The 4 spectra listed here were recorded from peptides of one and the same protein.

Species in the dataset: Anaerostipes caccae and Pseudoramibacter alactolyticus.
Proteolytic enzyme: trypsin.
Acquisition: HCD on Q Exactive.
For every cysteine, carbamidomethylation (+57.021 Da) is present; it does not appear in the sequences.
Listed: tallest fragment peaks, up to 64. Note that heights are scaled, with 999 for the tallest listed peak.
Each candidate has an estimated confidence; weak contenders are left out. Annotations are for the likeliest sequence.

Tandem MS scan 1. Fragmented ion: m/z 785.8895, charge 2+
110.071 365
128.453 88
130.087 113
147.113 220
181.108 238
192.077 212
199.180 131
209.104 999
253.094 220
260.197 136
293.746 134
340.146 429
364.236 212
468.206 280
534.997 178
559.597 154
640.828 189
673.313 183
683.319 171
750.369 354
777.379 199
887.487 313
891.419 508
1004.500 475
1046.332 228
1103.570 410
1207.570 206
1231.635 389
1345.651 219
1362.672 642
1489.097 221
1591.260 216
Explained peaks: y1 +K (147.113); y7 (891.419); y8 +L (1004.500); y9 +V (1103.570); y10 +Q (1231.635); y11 +M (1362.672); y12^2+ +H (750.369); b2 +AH (209.104); b3 +M (340.146); b4 +Q (468.206); y1-NH3 (130.087); y11-NH3 (1345.651); a2 (181.108); precursor-NH3^2+ (777.379); imm(H) (110.071)
Plausible peptides: {"AHMQVLAECMRPK": "99%"}

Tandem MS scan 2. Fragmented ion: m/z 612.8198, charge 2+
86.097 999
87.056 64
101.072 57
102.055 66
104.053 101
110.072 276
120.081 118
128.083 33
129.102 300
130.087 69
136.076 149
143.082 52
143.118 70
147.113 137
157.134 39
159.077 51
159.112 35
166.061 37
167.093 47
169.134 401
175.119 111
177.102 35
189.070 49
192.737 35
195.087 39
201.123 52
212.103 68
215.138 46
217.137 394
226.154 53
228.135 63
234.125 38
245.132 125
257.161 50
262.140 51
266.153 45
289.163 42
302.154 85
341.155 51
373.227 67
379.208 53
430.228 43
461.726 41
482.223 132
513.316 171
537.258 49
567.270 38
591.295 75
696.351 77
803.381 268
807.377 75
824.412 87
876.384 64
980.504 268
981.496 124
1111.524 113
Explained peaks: y1 +K (147.113); y2 +D (262.140); y4 +GY (482.223); y6 +TI (696.351); y7 +Q (824.412); y9 +GV (980.504); b2 +IM (245.132); b3 +G (302.154); y1-H2O (129.102); y1-NH3 (130.087); y7-NH3 (807.377); a2 (217.137); internal MG (189.070); internal TI (215.138); internal VQ (228.135); imm(L/I) (86.097); imm(Q) (101.072); imm(M) (104.053); imm(Y) (136.076)
Plausible peptides: {"IMGVQTIGYDK": "99%"}

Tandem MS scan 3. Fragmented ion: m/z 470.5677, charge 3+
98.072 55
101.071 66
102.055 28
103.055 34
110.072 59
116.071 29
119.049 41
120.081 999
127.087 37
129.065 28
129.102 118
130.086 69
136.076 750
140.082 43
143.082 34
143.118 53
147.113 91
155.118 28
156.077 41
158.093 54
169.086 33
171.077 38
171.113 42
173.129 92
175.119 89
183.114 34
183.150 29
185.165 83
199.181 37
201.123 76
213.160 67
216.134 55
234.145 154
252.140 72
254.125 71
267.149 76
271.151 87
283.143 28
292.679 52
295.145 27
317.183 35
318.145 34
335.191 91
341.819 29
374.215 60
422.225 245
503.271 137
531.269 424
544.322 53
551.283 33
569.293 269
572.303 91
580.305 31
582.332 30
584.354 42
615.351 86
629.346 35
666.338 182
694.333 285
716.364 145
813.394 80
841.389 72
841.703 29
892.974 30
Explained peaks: y1 +K (147.113); y2 +S (234.145); y3 +T (335.191); y4 +S (422.225); y5 +F (569.293); y6 +F (716.364); b2 +NR (271.151); b4 +PY (531.269); b5 +Y (694.333); y1-H2O (129.102); y1-NH3 (130.086); y2-H2O (216.134); y3-H2O (317.183); y5-H2O (551.283); b2-NH3 (254.125); a4 (503.271); a5 (666.338); internal FF-CO (267.149); internal FF (295.145); imm(F) (120.081); imm(Y) (136.076)
Plausible peptides: {"NRPYYFFSTSK": "99%"}

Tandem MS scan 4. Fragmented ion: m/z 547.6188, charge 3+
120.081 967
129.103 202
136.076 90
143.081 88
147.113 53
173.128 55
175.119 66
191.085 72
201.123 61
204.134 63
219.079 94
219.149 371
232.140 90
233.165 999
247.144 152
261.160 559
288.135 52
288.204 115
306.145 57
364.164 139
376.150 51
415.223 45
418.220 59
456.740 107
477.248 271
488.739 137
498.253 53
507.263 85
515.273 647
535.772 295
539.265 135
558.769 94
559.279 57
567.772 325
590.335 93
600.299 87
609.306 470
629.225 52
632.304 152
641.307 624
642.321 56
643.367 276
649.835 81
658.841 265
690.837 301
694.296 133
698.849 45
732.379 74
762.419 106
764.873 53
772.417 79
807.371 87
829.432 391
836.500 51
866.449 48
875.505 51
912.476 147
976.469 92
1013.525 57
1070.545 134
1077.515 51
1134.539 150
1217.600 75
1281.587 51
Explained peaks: y1 +R (175.119); y2 +G (232.140); y3 +W (418.220); y4 +P (515.273); y5 +K (643.367); y6 +E (772.417); y7 +G (829.432); y7^2+ (415.223); y8 +M(ox) (976.469); y8^2+ (488.739); y9 +T (1077.515); y9^2+ (539.265); y10 +G (1134.539); y10^2+ (567.772); y11^2+ +F (641.307); y12^2+ +V (690.837); b2 +LF (261.160); y8-CH4SO^2+ (456.740); y9-CH4SO^2+ (507.263); y10-CH4SO (1070.545); y10-CH4SO^2+ (535.772); y10-H2O^2+ (558.769); y11-CH4SO (1217.600); y11-CH4SO^2+ (609.306); y11-H2O^2+ (632.304); y12-CH4SO^2+ (658.841); a2 (233.165); internal FV-CO (219.149); internal FV (247.144); internal FGT-H2O (288.135); internal FGT (306.145); imm(F) (120.081)
Plausible peptides: {"LFVFGTM(ox)GEKPWGR": "90%"}

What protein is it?
Aminotransferase (ANACAC_01902, B0MEA7, Anaerostipes caccae).

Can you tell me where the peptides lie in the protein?
LFVFGTMGEKPWGR (121-134), NRPYYFFSTSK (254-264), IMGVQTIGYDK (288-298), AHMQVLAECMRPK (316-328).

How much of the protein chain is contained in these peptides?
Of 432 residues, they cover 49 (11%).